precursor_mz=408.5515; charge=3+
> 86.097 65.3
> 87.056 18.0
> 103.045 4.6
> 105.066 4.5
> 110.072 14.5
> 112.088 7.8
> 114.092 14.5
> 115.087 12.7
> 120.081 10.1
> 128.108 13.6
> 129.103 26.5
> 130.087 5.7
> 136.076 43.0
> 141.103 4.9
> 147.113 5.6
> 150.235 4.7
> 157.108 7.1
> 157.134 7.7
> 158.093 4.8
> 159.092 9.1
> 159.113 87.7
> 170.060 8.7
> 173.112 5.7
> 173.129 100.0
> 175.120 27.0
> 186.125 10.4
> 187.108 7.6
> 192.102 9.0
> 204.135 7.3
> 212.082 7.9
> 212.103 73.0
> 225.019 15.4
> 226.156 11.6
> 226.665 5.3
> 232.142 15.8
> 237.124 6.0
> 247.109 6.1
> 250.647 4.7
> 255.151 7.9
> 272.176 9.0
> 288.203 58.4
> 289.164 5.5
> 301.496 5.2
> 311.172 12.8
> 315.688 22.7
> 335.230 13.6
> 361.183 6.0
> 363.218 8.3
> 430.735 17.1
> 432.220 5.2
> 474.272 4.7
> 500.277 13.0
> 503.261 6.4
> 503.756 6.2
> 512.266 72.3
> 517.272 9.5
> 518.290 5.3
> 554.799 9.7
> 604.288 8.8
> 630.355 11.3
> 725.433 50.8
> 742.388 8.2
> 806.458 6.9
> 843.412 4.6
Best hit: SIYTEIREGR
Assignment confidence: firm, 99%
Modified residues: none | Molecular formula: C52H86N16O18 | Calculated monoisotopic mass: 1222.6306 Da | Mass error: +1.7 ppm | Intensity explained: 38% | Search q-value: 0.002 | Source protein: Succinate dehydrogenase flavoprotein subunit (sdhA, A0ABY6ICP4) | Species: Streptomyces peucetius
Interpreted peaks: 86.097: L/I immonium; 112.088: R-NH3 immonium; 136.076: Y immonium; 157.108: y1-H2O; 158.093: y1-NH3; 173.129: a2; 175.120: y1; 232.142: y2; 315.688: y5 2+; 361.183: y3; 430.735: y7 2+; 503.261: y8-H2O 2+; 503.756: y8-NH3 2+; 512.266: y8 2+; 742.388: y6-NH3

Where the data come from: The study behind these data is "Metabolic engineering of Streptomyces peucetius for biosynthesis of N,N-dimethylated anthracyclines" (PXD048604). This sample is of Streptomyces peucetius subsp. caesius origin. The industrial Streptomyces peucetius strain G001 was engineered with aclarubicin and rhodomycin pathway genes and a dnrS deletion to produce N,N-dimethylated anthracyclines. Label-free quantitative proteomics of the engineered strain MAG304, grown in E1 medium and harvested after 2, 3 or 4 days, was used to check whether the P450 DoxA is abundant enough. The peptides result from digestion with trypsin. The spectra come from Q Exactive HF, and fragmentation was by HCD.